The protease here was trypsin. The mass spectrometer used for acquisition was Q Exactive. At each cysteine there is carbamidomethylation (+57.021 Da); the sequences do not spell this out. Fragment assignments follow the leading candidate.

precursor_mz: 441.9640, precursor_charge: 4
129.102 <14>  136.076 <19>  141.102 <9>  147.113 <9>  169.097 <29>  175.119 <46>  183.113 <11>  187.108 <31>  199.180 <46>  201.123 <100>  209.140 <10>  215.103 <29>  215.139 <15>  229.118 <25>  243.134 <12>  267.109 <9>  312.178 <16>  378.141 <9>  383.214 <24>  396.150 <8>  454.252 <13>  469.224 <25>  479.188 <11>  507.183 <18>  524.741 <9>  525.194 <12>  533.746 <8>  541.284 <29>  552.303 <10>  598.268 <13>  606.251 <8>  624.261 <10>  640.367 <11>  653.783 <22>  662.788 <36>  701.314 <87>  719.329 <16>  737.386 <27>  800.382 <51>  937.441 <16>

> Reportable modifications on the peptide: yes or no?
No, none.

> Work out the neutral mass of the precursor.
The calculation (m/z − 1.00728) × 4 returns 1763.827 Da.

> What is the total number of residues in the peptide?
Length: 15 residues.

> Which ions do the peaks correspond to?
y1 175.119
y2 312.178
y3 383.214
y4 454.252
y5 541.284
y6 701.314
y7 800.382
y8 937.441
y8++ 469.224
y9++ 533.746
y10++ 598.268
y11++ 662.788
y12++ 719.329
b2 215.103
y9-H2O++ 524.741
y11-H2O++ 653.783
b5-H2O 552.303
a2 187.108
int(DL-CO) 201.123
int(IE-CO) 215.139
int(DL) 229.118
int(IE) 243.134
int(EH) 267.109
int(EEH-H2O) 378.141
int(EEH) 396.150
int(EEEH) 525.194

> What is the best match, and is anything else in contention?
VDLIEEEHVCSAAHR
Reliability: 99%
Alternative assignments: none in contention

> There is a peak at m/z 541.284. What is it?
m/z 541.284 = y5; the last 5 residues (SAAHR), charge 1+.

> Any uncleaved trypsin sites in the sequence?
It has none.